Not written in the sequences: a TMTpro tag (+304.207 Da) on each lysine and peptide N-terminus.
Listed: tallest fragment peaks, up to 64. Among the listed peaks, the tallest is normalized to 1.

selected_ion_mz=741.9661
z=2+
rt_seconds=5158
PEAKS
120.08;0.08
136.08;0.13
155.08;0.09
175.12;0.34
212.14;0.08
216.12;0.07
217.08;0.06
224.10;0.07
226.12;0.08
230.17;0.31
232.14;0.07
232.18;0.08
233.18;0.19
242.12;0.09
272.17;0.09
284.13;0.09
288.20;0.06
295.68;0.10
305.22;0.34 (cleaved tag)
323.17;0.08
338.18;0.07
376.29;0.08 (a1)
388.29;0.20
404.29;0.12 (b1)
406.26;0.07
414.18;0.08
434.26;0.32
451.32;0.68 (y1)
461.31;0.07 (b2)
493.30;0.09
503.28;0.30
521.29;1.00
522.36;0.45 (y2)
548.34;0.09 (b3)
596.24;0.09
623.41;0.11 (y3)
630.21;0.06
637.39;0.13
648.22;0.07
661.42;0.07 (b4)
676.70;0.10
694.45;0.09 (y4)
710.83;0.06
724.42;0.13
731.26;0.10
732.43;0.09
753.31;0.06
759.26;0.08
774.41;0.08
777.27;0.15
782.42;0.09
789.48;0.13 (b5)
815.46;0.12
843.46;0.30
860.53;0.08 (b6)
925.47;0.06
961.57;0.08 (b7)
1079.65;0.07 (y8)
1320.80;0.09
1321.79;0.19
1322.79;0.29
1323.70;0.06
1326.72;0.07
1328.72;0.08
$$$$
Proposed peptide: VGSLQATAK, 99%
Modified residues: only the fixed ones | Chemical formula: C53[13C]14H117N13[15N]4O19 | Calculated monoisotopic mass: 1481.9063 Da | Matched intensity: 27% | Backbone bonds with an ion: 8 of 8 | Protein match: Leucine-rich repeat-containing protein 7 (Lrrc7, Q80TE7) | Precursor neutral mass: 1481.918 Da | Order not fixed by the main ion series: none

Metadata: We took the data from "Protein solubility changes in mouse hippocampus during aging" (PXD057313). Species sampled: Mus musculus. Recorded for this sample: run type: fraction series; material: hippocampus; fraction: 7. Digestion was done with trypsin. The spectra come from Orbitrap Exploris 480, and fragmentation was by HCD.